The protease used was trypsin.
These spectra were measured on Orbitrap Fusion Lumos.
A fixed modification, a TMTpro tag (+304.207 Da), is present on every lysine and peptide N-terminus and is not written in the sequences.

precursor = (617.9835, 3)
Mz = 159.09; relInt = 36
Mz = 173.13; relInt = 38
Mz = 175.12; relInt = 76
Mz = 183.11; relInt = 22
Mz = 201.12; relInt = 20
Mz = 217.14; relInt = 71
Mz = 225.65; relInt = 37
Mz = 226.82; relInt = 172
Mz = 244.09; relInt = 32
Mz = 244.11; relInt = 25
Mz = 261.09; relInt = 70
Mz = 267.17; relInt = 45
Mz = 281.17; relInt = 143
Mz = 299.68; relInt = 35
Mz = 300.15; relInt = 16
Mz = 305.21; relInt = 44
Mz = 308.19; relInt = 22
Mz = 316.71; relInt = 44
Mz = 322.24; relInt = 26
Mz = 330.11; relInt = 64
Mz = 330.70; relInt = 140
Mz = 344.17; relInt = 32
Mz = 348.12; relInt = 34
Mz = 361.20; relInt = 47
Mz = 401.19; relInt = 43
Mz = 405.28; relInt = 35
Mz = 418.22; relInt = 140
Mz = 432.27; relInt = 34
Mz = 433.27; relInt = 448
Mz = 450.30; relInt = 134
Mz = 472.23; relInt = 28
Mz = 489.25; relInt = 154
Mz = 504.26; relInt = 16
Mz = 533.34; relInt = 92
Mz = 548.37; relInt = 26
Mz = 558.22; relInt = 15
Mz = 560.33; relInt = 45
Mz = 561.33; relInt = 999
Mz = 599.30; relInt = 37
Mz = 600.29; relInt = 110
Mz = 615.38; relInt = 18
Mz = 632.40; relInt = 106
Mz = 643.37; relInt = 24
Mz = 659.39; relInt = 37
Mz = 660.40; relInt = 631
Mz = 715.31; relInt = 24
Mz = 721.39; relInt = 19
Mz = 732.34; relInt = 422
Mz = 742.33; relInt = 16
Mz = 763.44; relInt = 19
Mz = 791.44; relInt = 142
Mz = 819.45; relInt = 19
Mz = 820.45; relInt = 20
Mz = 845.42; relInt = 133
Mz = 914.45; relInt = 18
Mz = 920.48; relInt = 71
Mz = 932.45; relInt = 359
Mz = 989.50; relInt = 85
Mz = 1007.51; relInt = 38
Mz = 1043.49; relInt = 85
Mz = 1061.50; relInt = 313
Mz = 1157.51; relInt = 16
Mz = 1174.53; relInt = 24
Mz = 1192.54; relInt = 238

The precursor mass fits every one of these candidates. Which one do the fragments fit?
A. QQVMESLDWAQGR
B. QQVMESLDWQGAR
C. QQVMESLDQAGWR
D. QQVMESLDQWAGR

The answer is QQVMESLDQAGWR, option C.

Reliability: confident, 99%
Assignments:
159.09 → imm. W
173.13 → int(SL-CO)
175.12 → y1
183.11 → int(SL-H2O)
201.12 → int(SL)
244.09 → int(DQ)
244.11 → int(GW)
261.09 → int(ME)
305.21 → intact tag
330.11 → int(MES-H2O)
344.17 → y2-NH3
348.12 → int(MES)
361.20 → y2
401.19 → y3-NH3
405.28 → a1
418.22 → y3
433.27 → b1
472.23 → y4-NH3
489.25 → y4
533.34 → a2
561.33 → b2
600.29 → y5-NH3
632.40 → a3
643.37 → b3-NH3
660.40 → b3
715.31 → y6-NH3
732.34 → y6
763.44 → a4
791.44 → b4
845.42 → y7
914.45 → y8-H2O
920.48 → b5
932.45 → y8
989.50 → b6-H2O
1007.51 → b6
1043.49 → y9-H2O
1061.50 → y9
1174.53 → y10-H2O
1192.54 → y10